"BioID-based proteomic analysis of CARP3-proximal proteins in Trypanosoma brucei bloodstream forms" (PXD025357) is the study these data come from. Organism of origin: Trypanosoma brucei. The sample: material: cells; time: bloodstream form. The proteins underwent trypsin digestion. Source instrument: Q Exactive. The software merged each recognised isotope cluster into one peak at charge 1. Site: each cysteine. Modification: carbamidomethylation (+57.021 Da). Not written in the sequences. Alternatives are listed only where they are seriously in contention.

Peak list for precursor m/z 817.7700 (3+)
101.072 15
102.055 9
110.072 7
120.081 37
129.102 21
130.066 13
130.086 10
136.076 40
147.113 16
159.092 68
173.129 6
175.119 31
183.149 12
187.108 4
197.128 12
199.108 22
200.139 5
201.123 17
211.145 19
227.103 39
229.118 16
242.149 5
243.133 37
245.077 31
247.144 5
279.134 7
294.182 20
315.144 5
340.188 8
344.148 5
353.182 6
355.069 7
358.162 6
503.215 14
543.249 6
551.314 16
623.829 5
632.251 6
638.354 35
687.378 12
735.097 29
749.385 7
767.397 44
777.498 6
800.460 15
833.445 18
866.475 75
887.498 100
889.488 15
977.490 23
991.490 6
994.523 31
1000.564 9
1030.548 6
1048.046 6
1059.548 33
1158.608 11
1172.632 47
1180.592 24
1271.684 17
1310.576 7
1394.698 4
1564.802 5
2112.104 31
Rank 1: IPEPLTHVGIDVWQVESGSIFK
Confidence in the match: 0.99
PTMs: none; Formula: C114H175N27O33; Intensity explained: 66%; Bond coverage: 13 of 21; Precursor neutral mass: 2450.288 Da
Fragment matches:
101.072 → imm. Q
102.055 → imm. E
110.072 → imm. H
120.081 → imm. F
129.102 → y1-H2O
130.086 → y1-NH3
147.113 → y1
159.092 → imm. W
173.129 → internal-SI-CO
183.149 → a2
199.108 → internal-PE-CO
201.123 → internal-SI
211.145 → b2
227.103 → internal-PE
229.118 → internal-ID
294.182 → y2
315.144 → internal-WQ
340.188 → b3
551.314 → y5
638.354 → y6
749.385 → y7-H2O
767.397 → y7
866.475 → y8
887.498 → b8
977.490 → y9-NH3
994.523 → y9
1048.046 → y19-NH3 2+
1172.632 → b11
1180.592 → y10
1271.684 → b12
1394.698 → y12
1564.802 → y14
2112.104 → y19